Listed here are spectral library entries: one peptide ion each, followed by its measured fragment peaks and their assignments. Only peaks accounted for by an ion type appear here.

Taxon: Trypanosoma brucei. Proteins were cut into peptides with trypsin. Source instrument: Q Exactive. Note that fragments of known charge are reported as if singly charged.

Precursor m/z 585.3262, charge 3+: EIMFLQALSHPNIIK
101.072 13 immonium Q
102.056 7 a1
104.053 39 immonium M
110.072 4 immonium H
120.081 100 immonium F
129.103 13 y1-H2O
130.086 10 y1-NH3
147.113 22 y1
173.129 5 LS-CO internal
200.103 15 QA internal
201.124 5 LS internal
212.103 4 PN internal
215.139 59 a2
225.123 7 b2-H2O
233.165 15 FL-CO internal
242.150 12 LQ internal
243.134 15 b2
251.122 25 MF-CO internal
260.197 8 y2
261.160 6 FL internal
279.117 15 MF internal
313.187 10 LQA internal
325.187 6 PNI internal
356.163 21 b3-H2O
389.221 4 FLQ internal
460.257 6 FLQA internal
551.824 12 y10-H2O^2
634.335 18 b5
721.437 9 y6
756.419 4 y13^2
808.470 23 y7
921.548 18 y8
992.593 40 y9
1103.626 31 y10-NH3
1120.645 12 y10
1233.734 20 y11
1380.798 13 y12
Probability correct: 0.99